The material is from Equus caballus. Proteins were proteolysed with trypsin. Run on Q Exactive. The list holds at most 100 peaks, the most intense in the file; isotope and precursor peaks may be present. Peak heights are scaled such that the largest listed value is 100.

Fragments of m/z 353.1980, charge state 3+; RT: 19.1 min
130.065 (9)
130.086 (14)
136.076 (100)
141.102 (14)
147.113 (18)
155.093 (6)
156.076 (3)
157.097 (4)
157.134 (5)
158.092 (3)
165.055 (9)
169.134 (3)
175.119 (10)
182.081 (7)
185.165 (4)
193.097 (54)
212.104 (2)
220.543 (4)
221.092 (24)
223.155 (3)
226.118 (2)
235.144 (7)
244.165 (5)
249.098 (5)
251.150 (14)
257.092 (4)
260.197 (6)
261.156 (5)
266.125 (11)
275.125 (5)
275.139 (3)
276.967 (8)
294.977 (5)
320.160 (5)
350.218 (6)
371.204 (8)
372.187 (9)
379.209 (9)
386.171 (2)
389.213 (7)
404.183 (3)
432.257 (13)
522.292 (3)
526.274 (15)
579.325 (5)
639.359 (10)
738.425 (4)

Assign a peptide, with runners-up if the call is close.
VGYVLHQNK
Estimated probability: 0.99

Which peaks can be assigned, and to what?
130.086: y1-NH3; 136.076: imm(Y); 147.113: y1; 157.097: b2; 193.097: int. GY-CO; 221.092: int. GY; 223.155: int. LH-CO; 251.150: int. LH; 261.156: y2; 266.125: int. HQ; 320.160: b3; 350.218: int. VLH; 371.204: y3-H2O; 372.187: y3-NH3; 379.209: int. LHQ; 389.213: y3; 526.274: y4; 639.359: y5; 738.425: y6

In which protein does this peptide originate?
Complement C1s subcomponent (MASP2, F6YAM5), residues 169 to 177.

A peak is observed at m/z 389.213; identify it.
Identity of m/z 389.213: y3 - the last 3 residues (QNK), charge 1+.

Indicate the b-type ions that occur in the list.
b2 and b3.

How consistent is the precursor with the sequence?
The calculated value is m/z 353.1978, and the resulting error is +0.5 ppm.